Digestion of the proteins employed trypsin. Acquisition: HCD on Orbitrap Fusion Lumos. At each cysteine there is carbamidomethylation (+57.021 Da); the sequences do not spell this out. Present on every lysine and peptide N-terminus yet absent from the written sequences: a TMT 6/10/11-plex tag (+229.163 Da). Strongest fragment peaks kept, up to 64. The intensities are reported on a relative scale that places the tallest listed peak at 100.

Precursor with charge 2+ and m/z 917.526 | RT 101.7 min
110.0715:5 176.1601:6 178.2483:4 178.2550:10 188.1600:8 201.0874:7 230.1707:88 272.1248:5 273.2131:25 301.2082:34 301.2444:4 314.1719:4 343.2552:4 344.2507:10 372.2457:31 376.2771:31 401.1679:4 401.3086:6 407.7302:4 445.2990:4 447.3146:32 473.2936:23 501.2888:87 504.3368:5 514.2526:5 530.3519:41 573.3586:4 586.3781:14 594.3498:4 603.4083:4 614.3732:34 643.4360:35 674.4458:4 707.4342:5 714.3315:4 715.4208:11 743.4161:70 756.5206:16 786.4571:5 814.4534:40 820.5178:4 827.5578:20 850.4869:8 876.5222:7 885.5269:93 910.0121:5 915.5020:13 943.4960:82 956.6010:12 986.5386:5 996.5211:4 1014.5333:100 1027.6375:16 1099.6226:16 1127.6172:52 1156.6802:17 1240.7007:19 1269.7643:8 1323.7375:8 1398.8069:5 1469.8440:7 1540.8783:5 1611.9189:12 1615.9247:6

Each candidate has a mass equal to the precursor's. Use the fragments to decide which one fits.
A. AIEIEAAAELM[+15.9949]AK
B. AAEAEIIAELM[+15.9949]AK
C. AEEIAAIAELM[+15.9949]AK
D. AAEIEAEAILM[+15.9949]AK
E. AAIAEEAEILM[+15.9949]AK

D: AAEIEAEAILM[+15.9949]AK.

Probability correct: 99%
Peak assignments: b8 (1014.5333), p-CH4SO^2+ (885.5269), tag ion (230.1707), b3 (501.2888), b7 (943.4960), b5 (743.4161), b9 (1127.6172), y3-CH4SO (530.3519), b6 (814.4534), y4-CH4SO (643.4360), b4 (614.3732), b1 (301.2082), y2 (447.3146), b2 (372.2457), y1 (376.2771), a1 (273.2131), a3 (473.2936), y6-CH4SO (827.5578), b10 (1240.7007), y9-CH4SO (1156.6802), a9 (1099.6226), y8-CH4SO (1027.6375), y5-CH4SO (756.5206), a4 (586.3781), a7 (915.5020), y7-CH4SO (956.6010), a5 (715.4208), a2 (344.2507), b11-CH4SO (1323.7375), y10-CH4SO (1269.7643), int(AE) (201.0874), y12-CH4SO (1469.8440), int(AEA) (272.1248), y4 (707.4342), a6 (786.4571), y11-CH4SO (1398.8069), a8 (986.5386), int(AEI) (314.1719), y3 (594.3498), int(EAEA) (401.1679), b8-H2O (996.5211), y5 (820.5178)